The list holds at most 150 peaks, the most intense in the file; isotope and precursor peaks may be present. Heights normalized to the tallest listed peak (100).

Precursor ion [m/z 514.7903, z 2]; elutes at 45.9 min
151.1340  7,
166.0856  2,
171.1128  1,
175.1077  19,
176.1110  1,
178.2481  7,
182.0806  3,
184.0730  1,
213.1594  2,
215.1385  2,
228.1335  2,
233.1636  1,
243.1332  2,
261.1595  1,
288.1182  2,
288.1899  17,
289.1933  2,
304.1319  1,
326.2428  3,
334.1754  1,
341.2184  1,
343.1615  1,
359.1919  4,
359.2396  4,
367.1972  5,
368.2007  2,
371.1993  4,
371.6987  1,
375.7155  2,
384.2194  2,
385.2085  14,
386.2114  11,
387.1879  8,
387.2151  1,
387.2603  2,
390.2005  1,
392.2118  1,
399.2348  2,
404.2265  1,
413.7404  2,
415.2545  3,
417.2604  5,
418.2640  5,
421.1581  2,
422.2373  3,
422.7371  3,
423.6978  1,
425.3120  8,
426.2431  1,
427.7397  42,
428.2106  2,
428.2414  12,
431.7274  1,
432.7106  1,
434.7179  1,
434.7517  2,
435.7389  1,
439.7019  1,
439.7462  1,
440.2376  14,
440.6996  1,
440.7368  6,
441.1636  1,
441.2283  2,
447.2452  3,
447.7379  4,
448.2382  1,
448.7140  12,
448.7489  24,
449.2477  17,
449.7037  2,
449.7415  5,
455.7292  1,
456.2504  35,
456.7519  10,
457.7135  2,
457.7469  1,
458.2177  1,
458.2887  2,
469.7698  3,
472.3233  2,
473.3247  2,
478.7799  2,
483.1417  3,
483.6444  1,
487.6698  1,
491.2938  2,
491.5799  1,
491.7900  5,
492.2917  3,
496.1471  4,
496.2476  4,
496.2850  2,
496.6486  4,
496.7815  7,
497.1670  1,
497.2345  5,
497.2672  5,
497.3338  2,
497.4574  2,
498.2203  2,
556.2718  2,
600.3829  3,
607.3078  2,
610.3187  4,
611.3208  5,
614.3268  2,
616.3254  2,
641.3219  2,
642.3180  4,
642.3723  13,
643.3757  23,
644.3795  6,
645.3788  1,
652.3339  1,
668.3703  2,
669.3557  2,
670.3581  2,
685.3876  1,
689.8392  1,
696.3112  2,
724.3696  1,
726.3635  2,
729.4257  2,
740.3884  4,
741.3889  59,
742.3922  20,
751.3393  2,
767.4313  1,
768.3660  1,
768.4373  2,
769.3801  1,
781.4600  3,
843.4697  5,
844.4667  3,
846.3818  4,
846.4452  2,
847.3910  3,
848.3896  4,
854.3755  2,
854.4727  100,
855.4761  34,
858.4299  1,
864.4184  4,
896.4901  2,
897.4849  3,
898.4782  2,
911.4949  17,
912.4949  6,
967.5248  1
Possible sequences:
1) RLEDQVIGV (0.95)
Molecular formula: C44H77N13O15 | Error: -0.2 ppm | Intensity explained: 51% | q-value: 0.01 | Protein's organism: Homo sapiens | Precursor neutral mass: 1027.566 Da
Annotated peaks:
- y2, 175.1077
- y3, 288.1899
- y4, 387.2603
- b3, 399.2348
- b5, 642.3180
- b6, 741.3889
- b6^2, 371.1993
- b7, 854.4727
- b7^2, 427.7397
- b8, 911.4949
- b8^2, 456.2504
- b4-18, 496.2476
- b4-17, 497.2345
- b8-18^2, 447.2452
- b8-17^2, 447.7379
- a5, 614.3268
- int(IG), 171.1128
- int(VI), 213.1594
- int(LE-28), 215.1385
- int(QV), 228.1335
- int(LE), 243.1332
- int(QVI), 341.2184
- int(DQV), 343.1615
- y2+i, 176.1110
- y3+i, 289.1933
- b6^2+i, 371.6987
- b7^2+i, 428.2414
- b8-17^2+i, 448.2382
- b8^2+i, 456.7519
- b6+i, 742.3922
- b7+i, 855.4761
- b8+i, 912.4949
Looks chimeric with: ALNEQIARL [z=2] - y3 359.2396, b4 428.2106, y4 472.3233, b5 556.2718, y5 600.3829, b6 669.3557, y6 729.4257, b7 740.3884, y7 843.4697, b8 896.4901

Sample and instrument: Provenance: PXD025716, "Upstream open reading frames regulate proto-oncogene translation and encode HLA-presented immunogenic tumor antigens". The sample was prepared from Homo sapiens. Sample conditions: material: CD34-enriched hematopoietic progenitor cells from mobilized blood; clinical group: benign (no hematological malignancy); extract: HLA class I peptides (W6/32 immunoaffinity); method: nano-LC-MS/MS, Orbitrap Fusion Lumos, CID, positive. The experiment did not involve protease digestion of the sample. MS2 fragmentation method: CID.